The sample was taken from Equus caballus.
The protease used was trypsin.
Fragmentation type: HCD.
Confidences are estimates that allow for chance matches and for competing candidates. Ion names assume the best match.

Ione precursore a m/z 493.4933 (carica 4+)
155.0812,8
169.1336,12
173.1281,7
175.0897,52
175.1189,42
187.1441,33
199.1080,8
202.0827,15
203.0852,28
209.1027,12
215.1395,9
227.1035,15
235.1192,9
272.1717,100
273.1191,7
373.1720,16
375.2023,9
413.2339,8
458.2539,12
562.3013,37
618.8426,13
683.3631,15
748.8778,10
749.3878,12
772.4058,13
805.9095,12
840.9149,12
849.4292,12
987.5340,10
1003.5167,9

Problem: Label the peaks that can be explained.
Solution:
175.1189  y1+ +R
272.1717  y2+ +P
458.2539  y8++
562.3013  y10++ +HA
375.2023  y10+++
618.8426  y11++ +L
683.3631  y12++ +E
748.8778  y13++ +M
805.9095  y14++ +N
849.4292  y15++ +S
203.0852  b2+ +MA
840.9149  y15-NH3++
175.0897  a2+
199.1080  internal EP-CO
202.0827  internal SN
209.1027  internal HA
227.1035  internal EP
273.1191  internal ASN

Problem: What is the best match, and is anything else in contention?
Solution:
* MAASNMELHALSTGREPR: high, 99%